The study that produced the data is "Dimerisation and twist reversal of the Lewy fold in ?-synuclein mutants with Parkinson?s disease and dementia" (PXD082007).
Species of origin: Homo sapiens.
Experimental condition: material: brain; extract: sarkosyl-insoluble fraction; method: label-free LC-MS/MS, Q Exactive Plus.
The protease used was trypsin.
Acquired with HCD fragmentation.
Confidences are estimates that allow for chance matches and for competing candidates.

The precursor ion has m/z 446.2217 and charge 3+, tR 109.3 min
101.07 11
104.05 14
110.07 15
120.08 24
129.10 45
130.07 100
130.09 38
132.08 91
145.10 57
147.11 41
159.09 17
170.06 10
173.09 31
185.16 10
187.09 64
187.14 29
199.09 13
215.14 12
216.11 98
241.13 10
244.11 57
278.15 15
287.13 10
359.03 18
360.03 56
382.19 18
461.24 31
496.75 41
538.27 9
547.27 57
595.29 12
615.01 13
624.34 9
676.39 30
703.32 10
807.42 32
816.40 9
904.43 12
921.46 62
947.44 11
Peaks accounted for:
mz,ion
216.11,a2
921.46,y7
244.11,b2
145.10,internal TA-CO
547.27,y9^2
129.10,y1-H2O
147.11,y1
496.75,y8^2
130.09,y1-NH3
807.42,y6
461.24,y7^2
173.09,internal TA
676.39,y5
159.09,Imm-W
278.15,y2
104.05,Imm-M
904.43,y7-NH3
287.13,internal TAN
538.27,y9-H2O^2
ID: GWTANMERIMK [0.99]
Formula: C57H93N17O16S2
Error: +0.4 ppm
Neutral mass: 1335.643 Da
Termini: one end was not made by the enzyme
Order not fixed by the main ion series: G1-W2, E7-I9